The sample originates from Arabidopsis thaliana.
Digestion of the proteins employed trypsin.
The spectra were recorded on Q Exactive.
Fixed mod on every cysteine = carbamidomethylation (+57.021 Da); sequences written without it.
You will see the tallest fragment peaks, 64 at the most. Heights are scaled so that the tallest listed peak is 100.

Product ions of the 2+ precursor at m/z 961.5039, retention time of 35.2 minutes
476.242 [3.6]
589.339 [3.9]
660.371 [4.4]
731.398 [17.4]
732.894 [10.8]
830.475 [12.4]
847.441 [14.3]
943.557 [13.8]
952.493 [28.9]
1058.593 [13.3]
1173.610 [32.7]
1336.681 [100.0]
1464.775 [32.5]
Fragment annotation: 476.242 (y4), 589.339 (y5), 660.371 (y6), 731.398 (y7), 732.894 (y13++), 830.475 (y8), 847.441 (y16++), 943.557 (y9), 952.493 (precursor-H2O++), 1058.593 (y10), 1173.610 (y11), 1336.681 (y12), 1464.775 (y13)
Assignment: EVTGAKYDDLVAAIETAR - 0.99
PTMs: none
Share of listed intensity explained: 100%
Bond coverage: 11 of 17
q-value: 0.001
Neutral mass: 1920.993 Da